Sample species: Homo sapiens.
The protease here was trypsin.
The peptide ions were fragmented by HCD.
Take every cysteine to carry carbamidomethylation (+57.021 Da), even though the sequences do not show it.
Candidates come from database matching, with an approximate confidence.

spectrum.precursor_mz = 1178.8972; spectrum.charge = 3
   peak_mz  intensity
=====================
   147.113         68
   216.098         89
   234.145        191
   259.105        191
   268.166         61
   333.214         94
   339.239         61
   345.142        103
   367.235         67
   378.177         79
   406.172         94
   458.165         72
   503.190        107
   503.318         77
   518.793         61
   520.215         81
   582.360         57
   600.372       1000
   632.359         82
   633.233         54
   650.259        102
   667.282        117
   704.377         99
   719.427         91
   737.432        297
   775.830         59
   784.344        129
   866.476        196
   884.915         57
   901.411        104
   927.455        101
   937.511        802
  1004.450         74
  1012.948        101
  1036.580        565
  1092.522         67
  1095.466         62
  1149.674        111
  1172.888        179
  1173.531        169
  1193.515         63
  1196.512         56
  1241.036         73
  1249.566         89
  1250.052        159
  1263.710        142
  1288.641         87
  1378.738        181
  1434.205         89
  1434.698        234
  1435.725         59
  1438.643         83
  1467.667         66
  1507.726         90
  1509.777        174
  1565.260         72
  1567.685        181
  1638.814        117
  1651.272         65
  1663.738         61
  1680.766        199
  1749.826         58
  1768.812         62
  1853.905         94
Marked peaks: 147.11 [y1], 216.10 [int SQ], 234.15 [y2], 259.11 [b3], 268.17 [int PGL], 333.21 [y3], 345.14 [int SQE], 367.24 [int PGLV], 378.18 [a4], 406.17 [b4], 503.19 [b5-NH3], 503.32 [y5], 518.79 [y10 2+], 520.22 [b5], 582.36 [y6-H2O], 600.37 [y6], 632.36 [y12 2+], 650.26 [b6-NH3], 667.28 [b6], 719.43 [y7-H2O], 737.43 [y7], 775.83 [b14-NH3 2+], 784.34 [b14 2+], 866.48 [y8], 927.46 [y17 2+], 937.51 [y9], 1004.45 [b18-NH3 2+], 1012.95 [b18 2+], 1036.58 [y10], 1092.52 [y29 3+], 1095.47 [b10], 1149.67 [y11], 1172.89 [prec-NH3 3+], 1196.51 [b11], 1241.04 [b22-NH3 2+], 1249.57 [b22 2+], 1263.71 [y12], 1288.64 [y23 2+], 1378.74 [y13], 1434.21 [y26 2+], 1434.70 [y26 2+ isotope], 1438.64 [b13], 1467.67 [b26 2+], 1507.73 [y27 2+], 1509.78 [y14], 1567.69 [b14], 1638.81 [y15], 1663.74 [b15-NH3], 1680.77 [b15], 1853.91 [y17]
Suggested sequence: SGNFNFGAYHTLEEISQEMDNLVAEHPGLVSK with an M+1 precursor
Confidence: probable, 90%
Mods: none | Formula: C155H233N41O52S | Calculated mass: 3532.6569 Da | Bonds covered: 24 of 31 | Protein: Carboxypeptidase A2 (CPA2, P48052) | Precursor neutral mass: 3533.670 Da (M+1 peak) | Residues whose order the peaks leave open: S1-N3, G7-Y9, L12-E13, S16-Q17, G28-L29